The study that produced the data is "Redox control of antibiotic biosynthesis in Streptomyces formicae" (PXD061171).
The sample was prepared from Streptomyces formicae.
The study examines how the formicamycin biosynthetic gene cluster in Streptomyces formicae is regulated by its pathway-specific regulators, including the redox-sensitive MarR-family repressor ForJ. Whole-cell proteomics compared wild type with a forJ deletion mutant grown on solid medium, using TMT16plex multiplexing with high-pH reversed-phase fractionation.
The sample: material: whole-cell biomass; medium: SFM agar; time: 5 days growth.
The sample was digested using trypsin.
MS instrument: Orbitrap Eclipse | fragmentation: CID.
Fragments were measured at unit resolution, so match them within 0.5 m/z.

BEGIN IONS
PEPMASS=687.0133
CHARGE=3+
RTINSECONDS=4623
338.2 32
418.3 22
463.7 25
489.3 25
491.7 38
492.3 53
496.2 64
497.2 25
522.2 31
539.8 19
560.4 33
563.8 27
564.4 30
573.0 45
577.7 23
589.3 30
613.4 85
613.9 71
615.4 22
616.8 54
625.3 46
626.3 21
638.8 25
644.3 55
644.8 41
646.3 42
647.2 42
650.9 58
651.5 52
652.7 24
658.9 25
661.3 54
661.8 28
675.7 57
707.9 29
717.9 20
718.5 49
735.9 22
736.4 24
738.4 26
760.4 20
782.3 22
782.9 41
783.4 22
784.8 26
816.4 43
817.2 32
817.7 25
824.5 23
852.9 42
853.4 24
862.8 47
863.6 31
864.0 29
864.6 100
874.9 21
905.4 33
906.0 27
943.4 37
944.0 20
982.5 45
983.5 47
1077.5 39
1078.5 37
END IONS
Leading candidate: (tmtpro)-IAAQC(cam)DNPFLESAYR
Conf.: 90%
Error: +0.8 ppm
Intensity explained: 24%
Protein match: Transcriptional regulator, GntR family (KY5_7941, A0A291QMM7)
Species: Streptomyces formicae
Fragment ions:
  338.2 y2
  496.2 y4
  625.3 y5
  738.4 y6
  982.5 y8
  491.7 y8++
  418.3 b1
  489.3 b2
  560.4 b3
  1077.5 b7
  661.3 b9++
  717.9 b10++
  782.9 b11++
  943.4 b14++
  497.2 y4 isotope
  626.3 y5 isotope